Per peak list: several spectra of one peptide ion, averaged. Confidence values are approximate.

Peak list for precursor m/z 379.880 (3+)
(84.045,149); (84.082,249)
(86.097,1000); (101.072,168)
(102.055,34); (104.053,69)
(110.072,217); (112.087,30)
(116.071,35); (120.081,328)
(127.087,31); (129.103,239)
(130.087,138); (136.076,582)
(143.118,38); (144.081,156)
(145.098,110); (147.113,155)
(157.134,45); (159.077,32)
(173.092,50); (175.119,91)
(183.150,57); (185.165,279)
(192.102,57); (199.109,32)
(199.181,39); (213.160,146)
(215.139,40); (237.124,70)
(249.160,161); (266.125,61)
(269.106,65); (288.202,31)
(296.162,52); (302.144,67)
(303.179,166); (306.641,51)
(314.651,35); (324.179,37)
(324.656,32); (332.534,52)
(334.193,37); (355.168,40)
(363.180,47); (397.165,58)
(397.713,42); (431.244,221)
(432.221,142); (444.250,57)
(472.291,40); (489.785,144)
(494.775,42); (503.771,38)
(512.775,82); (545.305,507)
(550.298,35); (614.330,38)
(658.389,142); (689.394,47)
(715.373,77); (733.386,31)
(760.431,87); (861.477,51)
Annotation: 86.097 -> immonium L/I, 136.076 -> immonium Y, 84.082 -> immonium K-NH3, 129.103 -> y1-H2O, 431.244 -> y8^2+, 249.160 -> a2, 147.113 -> y1, 130.087 -> y1-NH3, 760.431 -> y7, 512.775 -> y9^2+, 861.477 -> y8, 173.092 -> y3-H2O^2+, 689.394 -> y6, 503.771 -> y9-H2O^2+, 112.087 -> immonium R-NH3
Leading candidate: LYTALRGTDK (high, 99%)
Modifications: none; Chemical formula: C50H84N14O16; Taxon: Escherichia coli; Stretches of unproven order: L5-D9

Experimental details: Species sampled: Escherichia coli. The method of fragmentation was HCD.